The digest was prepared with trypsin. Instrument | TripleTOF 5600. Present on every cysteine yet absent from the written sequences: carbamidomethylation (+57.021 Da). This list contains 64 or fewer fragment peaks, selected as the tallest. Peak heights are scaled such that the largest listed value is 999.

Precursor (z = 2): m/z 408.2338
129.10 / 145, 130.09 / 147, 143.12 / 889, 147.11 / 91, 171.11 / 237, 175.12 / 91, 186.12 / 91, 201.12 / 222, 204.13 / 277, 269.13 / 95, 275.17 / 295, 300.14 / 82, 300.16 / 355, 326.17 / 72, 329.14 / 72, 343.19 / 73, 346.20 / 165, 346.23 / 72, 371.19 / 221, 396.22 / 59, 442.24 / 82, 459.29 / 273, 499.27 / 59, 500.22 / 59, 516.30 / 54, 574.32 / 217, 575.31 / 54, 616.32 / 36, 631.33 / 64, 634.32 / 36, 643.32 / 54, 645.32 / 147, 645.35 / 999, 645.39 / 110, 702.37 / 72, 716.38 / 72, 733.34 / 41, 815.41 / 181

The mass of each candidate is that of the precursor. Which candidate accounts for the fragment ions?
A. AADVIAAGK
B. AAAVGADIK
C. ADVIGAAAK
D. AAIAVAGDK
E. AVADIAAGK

E

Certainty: confident, 99%
Explained peaks: 147.11 [y1] | 204.13 [y2] | 275.17 [y3] | 346.20 [y4] | 459.29 [y5] | 574.32 [y6] | 645.35 [y7] | 171.11 [b2] | 129.10 [y1-H2O] | 130.09 [y1-NH3] | 143.12 [a2] | 371.19 [internal ADIA]